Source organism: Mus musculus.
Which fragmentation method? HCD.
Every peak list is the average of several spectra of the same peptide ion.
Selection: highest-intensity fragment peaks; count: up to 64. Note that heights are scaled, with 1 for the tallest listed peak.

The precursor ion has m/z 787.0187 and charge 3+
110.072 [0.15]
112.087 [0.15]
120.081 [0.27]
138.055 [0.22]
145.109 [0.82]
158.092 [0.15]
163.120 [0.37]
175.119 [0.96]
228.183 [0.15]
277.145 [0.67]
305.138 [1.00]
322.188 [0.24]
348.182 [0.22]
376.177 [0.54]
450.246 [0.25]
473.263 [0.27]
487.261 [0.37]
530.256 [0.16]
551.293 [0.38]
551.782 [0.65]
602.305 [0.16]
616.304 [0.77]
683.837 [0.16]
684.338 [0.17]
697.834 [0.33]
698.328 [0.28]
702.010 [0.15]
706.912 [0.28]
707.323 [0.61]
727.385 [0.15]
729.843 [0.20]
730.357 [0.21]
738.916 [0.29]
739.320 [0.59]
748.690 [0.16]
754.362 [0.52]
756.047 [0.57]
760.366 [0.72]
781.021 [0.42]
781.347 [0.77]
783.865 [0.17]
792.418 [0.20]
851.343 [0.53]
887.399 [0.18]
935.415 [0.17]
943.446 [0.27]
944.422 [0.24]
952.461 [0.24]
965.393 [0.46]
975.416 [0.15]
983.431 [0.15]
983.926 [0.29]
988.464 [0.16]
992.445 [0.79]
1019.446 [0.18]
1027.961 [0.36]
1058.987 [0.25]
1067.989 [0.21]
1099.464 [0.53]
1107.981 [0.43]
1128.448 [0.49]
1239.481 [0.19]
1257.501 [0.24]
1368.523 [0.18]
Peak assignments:
175.119  y1 +R
322.188  y2 +F
450.246  y4 +GA
551.293  y5 +T
851.343  y7 +GY(+79.97)
965.393  y8 +N
1128.448  y9 +Y
1257.501  y10 +E
992.445  y15++
1027.961  y16++ +A
305.138  b1 +(+144.10)-C(+57.02)
376.177  b2 +A
487.261  b6++
551.782  b7++ +E
616.304  b8++ +E
697.834  b9++ +Y
983.926  b14++
1019.446  b15++ +A
158.092  y1-NH3
1239.481  y10-H2O
1368.523  y11-H2O
983.431  y15-H2O++
975.416  b14-NH3++
277.145  a1
348.182  a2
754.362  precursor-H3PO4+++
781.021  precursor-H2O+++
781.347  precursor-NH3+++
727.385  int(PNNK(+144.10)E)
112.087  Imm-R-NH3
120.081  Imm-F
145.109  whole tag
698.328  b9++ isotope
Best hit: (+144.10)-C(+57.02)APNNK(+144.10)EEYNGY(+79.97)TGAFR
Conf.: high, 99%
Formula: C93[13C]6H148N27[15N]2O34PS
Calculated mass: 2358.0344 Da
Share of listed intensity explained: 62%
Bonds covered: 12 of 16
Protein match: Serotransferrin (Tf, Q921I1)
Order not fixed by the main ion series: P3-K6, G11-Y12